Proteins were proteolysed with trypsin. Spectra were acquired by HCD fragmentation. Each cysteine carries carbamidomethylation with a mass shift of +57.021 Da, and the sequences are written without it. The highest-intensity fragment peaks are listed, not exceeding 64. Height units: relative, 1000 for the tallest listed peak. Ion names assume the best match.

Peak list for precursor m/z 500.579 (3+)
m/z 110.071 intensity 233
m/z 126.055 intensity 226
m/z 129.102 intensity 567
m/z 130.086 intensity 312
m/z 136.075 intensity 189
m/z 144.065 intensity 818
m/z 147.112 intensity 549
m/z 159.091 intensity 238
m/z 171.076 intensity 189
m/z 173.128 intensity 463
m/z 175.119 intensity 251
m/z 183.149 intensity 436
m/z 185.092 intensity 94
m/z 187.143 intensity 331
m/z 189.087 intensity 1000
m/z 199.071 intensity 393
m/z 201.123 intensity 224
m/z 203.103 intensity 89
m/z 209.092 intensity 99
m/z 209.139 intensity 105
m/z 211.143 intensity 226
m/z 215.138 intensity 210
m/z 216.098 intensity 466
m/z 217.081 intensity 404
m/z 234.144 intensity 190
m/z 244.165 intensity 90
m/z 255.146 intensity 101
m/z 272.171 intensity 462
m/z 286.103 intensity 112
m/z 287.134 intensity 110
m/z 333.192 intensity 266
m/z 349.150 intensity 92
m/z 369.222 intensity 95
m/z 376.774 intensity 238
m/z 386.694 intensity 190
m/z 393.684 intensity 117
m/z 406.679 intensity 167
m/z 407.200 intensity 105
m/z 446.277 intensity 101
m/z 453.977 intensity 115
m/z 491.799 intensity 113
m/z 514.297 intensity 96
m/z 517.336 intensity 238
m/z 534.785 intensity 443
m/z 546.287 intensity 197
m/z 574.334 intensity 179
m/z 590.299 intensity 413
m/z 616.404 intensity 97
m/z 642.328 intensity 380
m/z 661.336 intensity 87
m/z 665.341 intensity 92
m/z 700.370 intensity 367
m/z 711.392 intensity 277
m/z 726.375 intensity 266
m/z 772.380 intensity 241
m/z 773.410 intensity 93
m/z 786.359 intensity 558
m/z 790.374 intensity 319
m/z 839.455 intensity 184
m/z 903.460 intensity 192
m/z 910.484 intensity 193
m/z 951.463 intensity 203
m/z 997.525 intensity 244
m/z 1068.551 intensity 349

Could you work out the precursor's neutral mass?
(m/z − 1.00728) × 3 = 1498.715 Da.

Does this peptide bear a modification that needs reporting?
Negative.

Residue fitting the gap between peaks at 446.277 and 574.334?
Gap of 128.057 observed, consistent with residue mass 128.059 for glutamine (Q).

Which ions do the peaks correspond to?
147.112 [y1+]; 333.192 [y2+]; 446.277 [y3+]; 574.334 [y4+]; 711.392 [y5+]; 839.455 [y6+]; 910.484 [y7+]; 997.525 [y8+]; 1068.551 [y9+]; 534.785 [y9++]; 642.328 [y11++]; 217.081 [b2+]; 129.102 [y1-H2O+]; 130.086 [y1-NH3+]; 590.299 [y10-NH3++]; 199.071 [b2-H2O+]; 286.103 [b3-H2O+]; 189.087 [a2+]; 287.134 [int(SQA)]; 110.071 [Imm-H]; 159.091 [Imm-W]

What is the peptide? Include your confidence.
  DTSQASAQHQLWK (99%)

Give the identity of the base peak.
m/z: 189.087 | Ion: a2+ | Description: the first 2 residues (DT), charge 1+, minus CO

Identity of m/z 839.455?
m/z 839.455 is y6+: the last 6 residues (QHQLWK), charge 1+.